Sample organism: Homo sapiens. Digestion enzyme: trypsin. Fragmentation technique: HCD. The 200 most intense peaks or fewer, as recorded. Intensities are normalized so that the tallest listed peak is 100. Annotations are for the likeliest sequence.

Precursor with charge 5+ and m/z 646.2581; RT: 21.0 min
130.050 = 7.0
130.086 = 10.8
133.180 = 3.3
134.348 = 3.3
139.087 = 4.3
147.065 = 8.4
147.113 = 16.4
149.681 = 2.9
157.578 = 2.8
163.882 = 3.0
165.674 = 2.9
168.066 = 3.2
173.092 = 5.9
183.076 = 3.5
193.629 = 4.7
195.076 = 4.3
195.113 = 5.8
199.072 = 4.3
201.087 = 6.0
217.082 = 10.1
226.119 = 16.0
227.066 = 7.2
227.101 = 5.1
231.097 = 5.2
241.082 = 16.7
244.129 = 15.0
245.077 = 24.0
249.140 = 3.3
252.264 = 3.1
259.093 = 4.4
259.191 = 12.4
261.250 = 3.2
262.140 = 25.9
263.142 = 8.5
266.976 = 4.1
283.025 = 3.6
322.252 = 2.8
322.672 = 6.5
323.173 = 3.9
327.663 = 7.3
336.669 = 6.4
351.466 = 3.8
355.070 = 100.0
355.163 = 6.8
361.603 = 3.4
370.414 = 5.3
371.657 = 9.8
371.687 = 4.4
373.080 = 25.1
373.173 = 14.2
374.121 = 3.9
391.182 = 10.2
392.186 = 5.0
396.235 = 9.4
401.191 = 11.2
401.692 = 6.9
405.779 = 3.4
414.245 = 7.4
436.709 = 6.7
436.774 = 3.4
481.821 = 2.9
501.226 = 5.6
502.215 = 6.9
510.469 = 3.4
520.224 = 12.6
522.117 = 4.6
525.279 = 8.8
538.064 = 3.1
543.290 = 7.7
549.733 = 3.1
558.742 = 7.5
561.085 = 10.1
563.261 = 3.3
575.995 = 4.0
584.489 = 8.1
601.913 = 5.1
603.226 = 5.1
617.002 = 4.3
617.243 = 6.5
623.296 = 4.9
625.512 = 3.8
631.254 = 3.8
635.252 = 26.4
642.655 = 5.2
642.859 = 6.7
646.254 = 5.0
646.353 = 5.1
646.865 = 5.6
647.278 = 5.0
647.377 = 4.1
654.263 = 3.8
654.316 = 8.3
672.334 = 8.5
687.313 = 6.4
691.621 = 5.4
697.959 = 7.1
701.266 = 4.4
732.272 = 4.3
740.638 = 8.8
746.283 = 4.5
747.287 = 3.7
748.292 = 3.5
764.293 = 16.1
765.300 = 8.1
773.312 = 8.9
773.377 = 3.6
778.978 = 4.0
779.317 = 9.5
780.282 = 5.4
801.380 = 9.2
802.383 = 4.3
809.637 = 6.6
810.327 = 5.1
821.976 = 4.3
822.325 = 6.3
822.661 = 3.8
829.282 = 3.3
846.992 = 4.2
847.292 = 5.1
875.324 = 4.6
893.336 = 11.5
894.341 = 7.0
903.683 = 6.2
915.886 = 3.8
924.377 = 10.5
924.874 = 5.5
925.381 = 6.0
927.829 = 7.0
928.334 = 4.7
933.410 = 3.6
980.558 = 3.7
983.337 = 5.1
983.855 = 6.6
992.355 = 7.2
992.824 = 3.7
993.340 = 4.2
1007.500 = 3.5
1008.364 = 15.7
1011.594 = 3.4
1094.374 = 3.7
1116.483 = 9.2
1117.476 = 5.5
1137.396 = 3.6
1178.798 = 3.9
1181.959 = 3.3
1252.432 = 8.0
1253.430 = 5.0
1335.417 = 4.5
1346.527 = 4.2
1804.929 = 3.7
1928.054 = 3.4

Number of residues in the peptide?
Residues: 26.

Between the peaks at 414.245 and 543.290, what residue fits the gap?
The spacing of 129.045 matches glutamate (E), whose residue mass is 129.043.

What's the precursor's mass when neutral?
3226.254 Da, the result of (m/z minus 1.00728) times 5.

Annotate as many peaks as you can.
- 147.113: y1
- 262.140: y2
- 391.182: y3
- 520.224: y4
- 635.252: y5
- 764.293: y6
- 893.336: y7
- 1008.364: y8
- 1137.396: y9
- 1252.432: y10
- 927.829: y15 2+
- 992.355: y16 2+
- 809.637: y20 3+
- 414.245: b3
- 543.290: b4
- 672.334: b5
- 336.669: b5 2+
- 801.380: b6
- 401.191: b6 2+
- 436.709: b7 2+
- 501.226: b8 2+
- 1116.483: b9
- 558.742: b9 2+
- 687.313: b11 2+
- 924.377: b15 2+
- 740.638: b18 3+
- 778.978: b19 3+
- 130.086: y1-NH3
- 244.129: y2-H2O
- 373.173: y3-H2O
- 502.215: y4-H2O
- 617.243: y5-H2O
- 746.283: y6-H2O
- 875.324: y7-H2O
- 983.337: y16-H2O 2+
- 396.235: b3-H2O
- 525.279: b4-H2O
- 654.316: b5-H2O
- 327.663: b5-H2O 2+
- 549.733: b9-H2O 2+
- 773.377: a6
- 642.655: precursor-H2O 5+
- 642.859: precursor-NH3 5+
- 646.254: precursor 5+
- 173.092: internal EA-CO
- 183.076: internal EA-H2O
- 201.087: internal EA
- 217.082: internal ED-CO
- 227.066: internal ED-H2O
- 231.097: internal EE-CO
- 241.082: internal EE-H2O
- 245.077: internal ED
- 259.093: internal EE
- 374.121: internal EDE
- 263.142: y2 isotope
- 392.186: y3 isotope
- 401.692: b6 2+ isotope
- 747.287: y6-H2O isotope
- 748.292: y6-H2O 2nd isotope
- 765.300: y6 isotope
- 779.317: b19 3+ isotope
- 802.383: b6 isotope
- 894.341: y7 isotope
- 924.874: b15 2+ isotope
- 925.381: b15 2+ 2nd isotope
- 928.334: y15 2+ isotope
- 1253.430: y10 isotope

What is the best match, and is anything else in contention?
#1 RKEEEEAEDKEDDEDKDEDEEDEEDK	99%

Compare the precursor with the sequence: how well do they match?
The theoretical m/z is 646.2583, which gives an error of -0.4 ppm.

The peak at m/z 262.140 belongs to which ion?
The identity of the m/z 262.140 peak is y2: the last 2 residues (DK), charge 1+.

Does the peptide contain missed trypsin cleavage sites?
Missed cleavages: 4; C-terminal to R1, K2, K10 and K16.